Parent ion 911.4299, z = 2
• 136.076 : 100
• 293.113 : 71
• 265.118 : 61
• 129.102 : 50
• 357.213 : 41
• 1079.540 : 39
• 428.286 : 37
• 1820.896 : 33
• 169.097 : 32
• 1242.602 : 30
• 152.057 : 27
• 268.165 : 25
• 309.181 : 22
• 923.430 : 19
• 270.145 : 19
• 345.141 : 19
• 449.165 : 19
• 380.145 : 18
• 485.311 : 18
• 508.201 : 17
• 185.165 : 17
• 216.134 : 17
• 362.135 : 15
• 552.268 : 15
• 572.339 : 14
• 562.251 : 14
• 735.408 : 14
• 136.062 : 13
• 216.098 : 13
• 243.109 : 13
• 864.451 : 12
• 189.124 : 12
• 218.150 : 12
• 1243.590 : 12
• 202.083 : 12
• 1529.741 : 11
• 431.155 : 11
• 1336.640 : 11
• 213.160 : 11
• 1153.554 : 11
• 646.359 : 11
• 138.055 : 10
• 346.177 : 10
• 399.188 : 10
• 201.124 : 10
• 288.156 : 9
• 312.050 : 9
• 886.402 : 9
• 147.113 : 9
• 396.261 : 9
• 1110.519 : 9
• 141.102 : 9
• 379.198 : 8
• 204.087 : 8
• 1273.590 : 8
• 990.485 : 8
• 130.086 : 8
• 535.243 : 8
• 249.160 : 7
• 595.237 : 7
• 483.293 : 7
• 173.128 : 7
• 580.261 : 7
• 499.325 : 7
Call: YESSLYSQEYSKPAVA
Reliability: 0.99
Calculated mass: 1820.8469 Da
Backbone bonds with an ion: 10 of 15
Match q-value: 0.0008
Species: Mus musculus
Peaks accounted for: 189.124 -> y2+ +VA; 357.213 -> y4+ +PA; 485.311 -> y5+ +K; 572.339 -> y6+ +S; 735.408 -> y7+ +Y; 864.451 -> y8+ +E; 1079.540 -> y10+ +SQ; 1242.602 -> y11+ +Y; 1529.741 -> y14+ +SSL; 293.113 -> b2+ +YE; 380.145 -> b3+ +S; 580.261 -> b5+ +SL; 362.135 -> b3-H2O+; 449.165 -> b4-H2O+; 562.251 -> b5-H2O+; 265.118 -> a2+; 552.268 -> a5+; 141.102 -> internal PA-CO; 169.097 -> internal PA; 173.128 -> internal SL-CO; 201.124 -> internal SL; 216.098 -> internal SQ; 216.134 -> internal SK; 268.165 -> internal PAV; 270.145 -> internal SSL-H2O; 288.156 -> internal SSL; 345.141 -> internal SQE; 379.198 -> internal YSK; 396.261 -> internal KPAV; 508.201 -> internal YSQE; 136.076 -> imm. Y

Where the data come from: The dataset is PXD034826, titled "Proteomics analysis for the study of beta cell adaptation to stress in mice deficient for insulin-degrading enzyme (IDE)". Taxonomy: Mus musculus. The sample: strain: NOD; material: pancreatic islets. The protease used was trypsin. Mass spectrometer: timsTOF. Fragments with a clear isotope pattern were recalculated as singly charged ions.